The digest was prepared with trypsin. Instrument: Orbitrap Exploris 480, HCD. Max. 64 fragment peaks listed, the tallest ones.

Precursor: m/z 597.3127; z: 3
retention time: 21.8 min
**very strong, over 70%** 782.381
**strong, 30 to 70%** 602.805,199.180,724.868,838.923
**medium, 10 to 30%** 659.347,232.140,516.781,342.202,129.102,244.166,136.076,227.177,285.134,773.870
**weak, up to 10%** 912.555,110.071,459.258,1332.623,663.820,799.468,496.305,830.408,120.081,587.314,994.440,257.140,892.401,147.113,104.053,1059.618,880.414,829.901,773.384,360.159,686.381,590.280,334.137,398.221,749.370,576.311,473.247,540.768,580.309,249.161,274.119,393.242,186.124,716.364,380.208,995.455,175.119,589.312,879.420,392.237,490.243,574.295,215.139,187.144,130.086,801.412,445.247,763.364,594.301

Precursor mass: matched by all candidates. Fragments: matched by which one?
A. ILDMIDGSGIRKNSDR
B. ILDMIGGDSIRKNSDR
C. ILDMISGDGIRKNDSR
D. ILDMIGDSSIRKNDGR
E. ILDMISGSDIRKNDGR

The answer is D. Matched b and y ions per candidate: 10 for A, 10 for B, 9 for C, 13 for D and 11 for E.

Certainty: near certain
Ion assignments:
104.053: imm(M)
175.119: y1
199.180: a2
227.177: b2
232.140: y2
342.202: b3
360.159: internal-LDM
445.247: a4
473.247: b4
516.781: y9²⁺
574.295: y10²⁺
589.312: y5
602.805: y11²⁺
659.347: y12²⁺
724.868: y13²⁺
773.384: y14-H2O²⁺
773.870: y14-NH3²⁺
782.381: y14²⁺
830.408: y15-NH3²⁺
838.923: y15²⁺